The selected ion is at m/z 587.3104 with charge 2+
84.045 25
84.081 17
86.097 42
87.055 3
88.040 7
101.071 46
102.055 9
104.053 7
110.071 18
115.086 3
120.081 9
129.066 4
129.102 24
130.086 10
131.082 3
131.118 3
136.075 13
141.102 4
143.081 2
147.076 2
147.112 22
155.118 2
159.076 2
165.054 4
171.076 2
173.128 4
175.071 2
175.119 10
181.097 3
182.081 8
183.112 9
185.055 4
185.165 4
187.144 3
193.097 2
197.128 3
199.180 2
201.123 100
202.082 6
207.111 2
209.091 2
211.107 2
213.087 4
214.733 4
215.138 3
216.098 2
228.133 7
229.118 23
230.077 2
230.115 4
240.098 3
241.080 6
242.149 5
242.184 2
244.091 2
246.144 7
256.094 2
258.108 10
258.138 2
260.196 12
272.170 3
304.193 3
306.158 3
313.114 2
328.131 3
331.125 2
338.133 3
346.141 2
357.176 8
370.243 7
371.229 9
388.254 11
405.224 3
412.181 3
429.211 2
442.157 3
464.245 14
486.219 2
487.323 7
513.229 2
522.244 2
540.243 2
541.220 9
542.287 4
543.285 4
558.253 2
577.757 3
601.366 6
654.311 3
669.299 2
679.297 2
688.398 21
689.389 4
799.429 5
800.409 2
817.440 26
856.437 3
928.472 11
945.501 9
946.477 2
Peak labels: 84.045 = imm(E-H2O); 84.081 = imm(K-NH3); 86.097 = imm(L/I); 87.055 = imm(N); 88.040 = a1; 101.071 = imm(Q); 102.055 = imm(E); 129.102 = y1-H2O; 130.086 = y1-NH3; 147.112 = y1; 201.123 = a2; 202.082 = internal SN; 211.107 = b2-H2O; 228.133 = internal VQ; 229.118 = b2; 230.115 = internal QE-CO; 240.098 = internal QE-H2O; 242.149 = internal LQ; 242.184 = y2-H2O; 258.108 = internal QE; 260.196 = y2; 313.114 = internal ESN-H2O; 331.125 = internal ESN; 357.176 = b3; 370.243 = y3-H2O; 371.229 = y3-NH3; 388.254 = y3; 429.211 = internal SNVQ; 464.245 = y8-H2O 2+; 486.219 = b4; 487.323 = y4; 601.366 = y5; 688.398 = y6; 799.429 = y7-H2O; 800.409 = y7-NH3; 817.440 = y7; 928.472 = y8-NH3; 945.501 = y8
Best hit: DLQESNVQLK, probability 99%
Modifications: none
Calculated mass: 1172.6037 Da
Intensity explained: 69%
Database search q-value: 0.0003

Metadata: The study's record names Callithrix jacchus and Mus musculus. Experimental condition: health: normal; time: adult; extract: postsynaptic density fraction. The proteins had been digested by trypsin. Spectra from Q Exactive HF-X, fragmentation method HCD.